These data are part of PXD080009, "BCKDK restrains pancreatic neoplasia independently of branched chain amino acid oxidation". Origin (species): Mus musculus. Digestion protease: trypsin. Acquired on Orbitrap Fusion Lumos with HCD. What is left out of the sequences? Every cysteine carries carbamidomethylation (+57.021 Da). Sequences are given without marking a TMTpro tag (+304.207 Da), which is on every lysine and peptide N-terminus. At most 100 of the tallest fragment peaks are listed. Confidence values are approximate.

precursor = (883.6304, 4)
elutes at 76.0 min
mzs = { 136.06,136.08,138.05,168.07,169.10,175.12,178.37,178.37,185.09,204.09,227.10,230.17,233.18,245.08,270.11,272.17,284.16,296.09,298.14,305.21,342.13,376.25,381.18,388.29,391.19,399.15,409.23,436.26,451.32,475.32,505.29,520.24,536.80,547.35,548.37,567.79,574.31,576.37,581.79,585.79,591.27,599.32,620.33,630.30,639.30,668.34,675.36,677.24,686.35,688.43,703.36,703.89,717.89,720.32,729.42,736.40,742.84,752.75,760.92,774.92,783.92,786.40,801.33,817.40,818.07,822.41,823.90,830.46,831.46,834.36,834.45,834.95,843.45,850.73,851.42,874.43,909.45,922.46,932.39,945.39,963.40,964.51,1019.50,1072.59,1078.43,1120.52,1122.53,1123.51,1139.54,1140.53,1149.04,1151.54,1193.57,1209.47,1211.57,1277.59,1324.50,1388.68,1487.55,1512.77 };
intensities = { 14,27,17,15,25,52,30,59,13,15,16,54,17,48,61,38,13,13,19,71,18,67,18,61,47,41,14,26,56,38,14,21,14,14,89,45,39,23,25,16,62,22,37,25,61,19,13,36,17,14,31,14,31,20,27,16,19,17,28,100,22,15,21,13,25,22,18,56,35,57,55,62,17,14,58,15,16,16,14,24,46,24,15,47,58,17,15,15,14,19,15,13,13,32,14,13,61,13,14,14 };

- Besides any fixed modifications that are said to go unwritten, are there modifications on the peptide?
  Affirmative: phosphorylation on S2.

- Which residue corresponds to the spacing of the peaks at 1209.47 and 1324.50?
  The two peaks differ by 115.03; this matches aspartate (D), residue mass 115.03.

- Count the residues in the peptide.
  Length: 26 residues.

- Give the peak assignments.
  Imm-Y at 136.08; y1 at 175.12; int PGD at 270.11; cleaved tag at 305.21; b1 at 376.25; y3 at 391.19; int PGDE at 399.15; y4 at 520.24; b3-98 at 574.31; y5 at 591.27; int PGDEYD at 677.24; b4-98 at 703.36; b9-98^2+ at 717.89; y6 at 720.32; b10-98^2+ at 774.92; b4 at 801.33; b6-98 at 817.40; b10^2+ at 823.90; y7 at 834.36; b7-98 at 874.43; y8-18 at 945.39; y8 at 963.40; y9 at 1078.43; y10 at 1209.47; y11 at 1324.50; y12 at 1487.55

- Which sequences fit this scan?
  - AS[Phospho]EEGGGQKNPGDEYDMDENEAESER, 0.99

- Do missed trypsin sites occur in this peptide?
  It contains 1, located after K9.

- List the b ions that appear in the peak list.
  b1, b4 and b10.